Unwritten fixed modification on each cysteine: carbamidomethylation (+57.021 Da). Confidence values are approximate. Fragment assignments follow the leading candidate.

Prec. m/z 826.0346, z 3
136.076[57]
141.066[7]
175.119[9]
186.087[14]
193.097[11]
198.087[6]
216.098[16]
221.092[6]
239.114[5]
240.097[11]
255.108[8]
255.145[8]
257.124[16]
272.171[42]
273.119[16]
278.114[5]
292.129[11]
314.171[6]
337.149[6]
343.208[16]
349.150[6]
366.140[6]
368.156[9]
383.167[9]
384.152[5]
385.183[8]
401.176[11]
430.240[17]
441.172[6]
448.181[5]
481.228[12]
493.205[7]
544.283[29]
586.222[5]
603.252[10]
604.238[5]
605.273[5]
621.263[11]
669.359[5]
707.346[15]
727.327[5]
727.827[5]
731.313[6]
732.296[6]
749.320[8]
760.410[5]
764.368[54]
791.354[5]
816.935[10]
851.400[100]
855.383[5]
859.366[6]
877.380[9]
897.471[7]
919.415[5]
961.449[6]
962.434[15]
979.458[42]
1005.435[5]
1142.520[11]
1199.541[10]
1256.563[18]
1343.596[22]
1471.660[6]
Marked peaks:
- 851.400: y8
- 136.076: immonium Y
- 764.368: y7
- 979.458: y9
- 272.171: y2
- 544.283: y5
- 1343.596: y13
- 1256.563: y12
- 430.240: y4
- 343.208: y3
- 216.098: internal SQ
- 273.119: b4
- 257.124: internal QQ
- 707.346: y6
- 962.434: y9-17
- 186.087: b3
- 481.228: y9-18^2
- 621.263: b7
- 193.097: internal GY-28
- 292.129: internal YQ
- 1142.520: y10
- 401.176: b5
- 603.252: b7-18
- 1199.541: y11
- 877.380: b9
- 175.119: y1
- 383.167: b5-18
- 749.320: b8
- 385.183: internal QQQ
- 255.108: b4-18
- 255.145: y2-17
- 198.087: internal SQ-18
- 221.092: internal GY
- 859.366: b9-18
- 441.172: b6-17
- 349.150: internal QGY
- 731.313: b8-18
- 732.296: b8-17
- 961.449: y9-18
- 1471.660: y14
- 1005.435: b10
- 855.383: y16-18^2
- 791.354: y15-18^2
- 919.415: y17-18^2
- 604.238: b7-17
- 727.827: y14-18^2 iso1
- 727.327: y14-18^2
- 384.152: b5-17
- 278.114: internal YN
Suggested sequence: GGASQGYQQQQSGGYQSGYNSAPR
P(correct): 0.99
Modifications: none
Chemical formula: C102H150N34O39
Calculated monoisotopic mass: 2475.0799 Da
Intensity explained: 88%
Backbone bonds with an ion: 20 of 23
Cleavage: one end was not made by the enzyme
Stretches of unproven order: G1-A3, G6-Y7

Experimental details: The sample was sourced from Phaffia rhodozyma. Experimental condition: strain: CBS 6938; genotype: wild type; material: cells; time: 12 h culture; extract: K-ε-GG ubiquitin remnant peptide enrichment. For digestion, trypsin was used. Instrument = Q Exactive HF-X; fragmentation = HCD.